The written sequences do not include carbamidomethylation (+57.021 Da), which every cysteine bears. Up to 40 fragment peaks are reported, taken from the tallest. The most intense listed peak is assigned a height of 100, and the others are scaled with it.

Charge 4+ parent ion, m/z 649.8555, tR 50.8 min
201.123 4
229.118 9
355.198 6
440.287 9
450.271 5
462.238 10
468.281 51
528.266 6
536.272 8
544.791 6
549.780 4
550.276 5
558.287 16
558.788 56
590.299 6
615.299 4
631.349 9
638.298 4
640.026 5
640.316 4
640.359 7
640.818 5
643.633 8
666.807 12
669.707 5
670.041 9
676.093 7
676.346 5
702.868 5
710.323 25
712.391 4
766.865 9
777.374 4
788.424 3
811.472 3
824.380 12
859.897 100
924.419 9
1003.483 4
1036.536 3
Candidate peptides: {"NSGLRPAINVGISVSRVGSAAQPKAM[Oxidation]": "60%"}
Measured neutral mass: 2595.393 Da
Labelled peaks:
- y4, 462.238
- y5, 590.299
- y14^2+, 702.868
- b13^2+, 640.359
- b21^3+, 669.707
- b22^3+, 712.391
- b13-H2O^2+, 631.349
- b21^3+ 13C, 670.041

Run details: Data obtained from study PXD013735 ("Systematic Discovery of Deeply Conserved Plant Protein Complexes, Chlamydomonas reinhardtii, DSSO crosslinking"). Sample species: Chlamydomonas reinhardtii. Native lysate fractionated on BioSep SEC-s-4000; fractions crosslinked with 0.5 mM DSSO for 1 h, ultrafiltered, reduced/alkylated, digested with trypsin or chymotrypsin, C18 desalted; Orbitrap Fusion Lumos, 135 min data-dependent MS2 (CID) and MS3 (HCD) crosslink method. The sample: run type: fraction series; strain: UTEX 90; material: whole-cell native extract; treatment: DSSO crosslinking (0.5 mM, 1 hour); extract: size exclusion chromatography fraction of native extract; fraction: SEC fraction 14. Protease: chymotrypsin. Which instrument and fragmentation? Orbitrap Fusion Lumos and CID.